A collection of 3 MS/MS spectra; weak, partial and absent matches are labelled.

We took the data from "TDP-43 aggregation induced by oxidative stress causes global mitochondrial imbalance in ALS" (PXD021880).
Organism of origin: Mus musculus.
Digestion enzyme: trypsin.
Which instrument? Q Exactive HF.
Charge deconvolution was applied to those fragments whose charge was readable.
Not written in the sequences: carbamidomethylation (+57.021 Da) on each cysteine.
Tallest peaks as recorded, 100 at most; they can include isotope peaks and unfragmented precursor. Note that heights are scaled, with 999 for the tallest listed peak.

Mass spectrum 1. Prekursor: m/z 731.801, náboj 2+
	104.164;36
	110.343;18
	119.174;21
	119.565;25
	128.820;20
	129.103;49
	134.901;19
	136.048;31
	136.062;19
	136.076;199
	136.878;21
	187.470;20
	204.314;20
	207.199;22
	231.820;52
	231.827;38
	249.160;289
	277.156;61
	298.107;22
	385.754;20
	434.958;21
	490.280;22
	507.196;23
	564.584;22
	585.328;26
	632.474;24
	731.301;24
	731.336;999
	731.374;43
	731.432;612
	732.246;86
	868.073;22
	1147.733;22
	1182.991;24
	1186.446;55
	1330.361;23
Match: YINGSCTEGSSCK [about even, 60%]; alternatively something unlisted [about even, 40%]
Observed mass: 1461.587 Da
Matched peaks:
129.103: y1-H2O
136.076: Imm-Y
249.160: a2
277.156: b2
1186.446: y11

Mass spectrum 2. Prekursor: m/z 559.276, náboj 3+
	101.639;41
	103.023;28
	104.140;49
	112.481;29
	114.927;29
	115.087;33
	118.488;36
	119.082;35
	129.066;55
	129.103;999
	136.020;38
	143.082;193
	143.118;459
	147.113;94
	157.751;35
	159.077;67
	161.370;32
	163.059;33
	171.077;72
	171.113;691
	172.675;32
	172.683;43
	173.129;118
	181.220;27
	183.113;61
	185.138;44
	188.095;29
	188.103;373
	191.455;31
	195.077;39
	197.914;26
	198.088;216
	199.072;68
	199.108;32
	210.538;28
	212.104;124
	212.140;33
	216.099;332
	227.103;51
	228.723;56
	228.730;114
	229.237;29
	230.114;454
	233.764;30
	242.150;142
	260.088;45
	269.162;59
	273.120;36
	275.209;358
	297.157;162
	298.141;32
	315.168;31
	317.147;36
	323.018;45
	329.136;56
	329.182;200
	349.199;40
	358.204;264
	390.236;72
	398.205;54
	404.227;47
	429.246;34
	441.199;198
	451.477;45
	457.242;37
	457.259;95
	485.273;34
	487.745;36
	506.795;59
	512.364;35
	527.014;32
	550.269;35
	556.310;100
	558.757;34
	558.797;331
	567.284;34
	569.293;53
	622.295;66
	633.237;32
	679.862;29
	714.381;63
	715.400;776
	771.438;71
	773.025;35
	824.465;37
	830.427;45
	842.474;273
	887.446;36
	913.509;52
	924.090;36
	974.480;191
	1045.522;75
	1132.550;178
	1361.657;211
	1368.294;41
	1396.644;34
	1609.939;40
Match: NTVTQSASGDPEVDKK [almost certain, 99%]
Elemental formula: C68H114N20O29
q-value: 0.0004
Observed mass: 1674.806 Da
Matched peaks:
129.103: y1-H2O
147.113: y1
188.103: a2
198.088: b2-H2O
199.072: b2-NH3
216.099: b2
260.088: internal SGD
275.209: y2
297.157: b3-H2O
298.141: b3-NH3
315.168: b3
317.147: internal TQS
329.182: internal VTQ
349.199: y6-H2O^2
358.204: y6^2
390.236: y3
398.205: b4-H2O
441.199: internal DPEV
487.745: y9^2
569.293: internal PEVDK
622.295: y12-NH3^2
715.400: y6
830.427: y7
887.446: y8
974.480: y9
1045.522: y10
1132.550: y11
1361.657: y13

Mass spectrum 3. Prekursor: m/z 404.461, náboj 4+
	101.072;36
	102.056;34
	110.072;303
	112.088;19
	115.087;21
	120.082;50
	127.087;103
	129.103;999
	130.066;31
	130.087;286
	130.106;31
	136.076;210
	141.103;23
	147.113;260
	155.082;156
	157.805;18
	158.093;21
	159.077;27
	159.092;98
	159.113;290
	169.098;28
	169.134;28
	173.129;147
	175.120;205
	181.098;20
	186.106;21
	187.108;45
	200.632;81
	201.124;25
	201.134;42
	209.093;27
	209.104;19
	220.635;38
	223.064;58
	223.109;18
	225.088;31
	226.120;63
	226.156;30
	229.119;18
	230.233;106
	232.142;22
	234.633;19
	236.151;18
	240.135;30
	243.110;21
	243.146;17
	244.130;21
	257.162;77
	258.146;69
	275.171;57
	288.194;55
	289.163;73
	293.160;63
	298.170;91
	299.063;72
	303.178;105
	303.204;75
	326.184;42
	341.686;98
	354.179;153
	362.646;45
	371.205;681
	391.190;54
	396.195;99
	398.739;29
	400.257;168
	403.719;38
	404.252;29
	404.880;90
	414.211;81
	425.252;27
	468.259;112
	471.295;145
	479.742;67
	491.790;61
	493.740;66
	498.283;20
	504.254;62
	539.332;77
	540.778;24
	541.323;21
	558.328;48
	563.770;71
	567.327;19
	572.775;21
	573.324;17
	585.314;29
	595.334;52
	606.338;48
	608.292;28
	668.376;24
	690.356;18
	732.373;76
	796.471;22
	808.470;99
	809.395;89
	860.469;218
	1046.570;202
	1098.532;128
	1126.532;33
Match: DKYKDAQHASAPGVK [almost certain, 99%]
Elemental formula: C70H111N21O23
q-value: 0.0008
Observed mass: 1613.815 Da
Matched peaks:
101.072: Imm-Q
110.072: Imm-H
129.103: y1-H2O
130.087: y1-NH3
130.106: y1-H2O iso1
136.076: Imm-Y
147.113: y1
200.632: y4^2
201.134: y4^2 iso1
226.120: b2-H2O
236.151: y5^2
244.130: b2
303.204: y3
400.257: y4
471.295: y5
493.740: b8^2
540.778: y11^2
558.328: y6
563.770: b10-H2O^2
572.775: b10^2
608.292: b11^2
1126.532: b10-H2O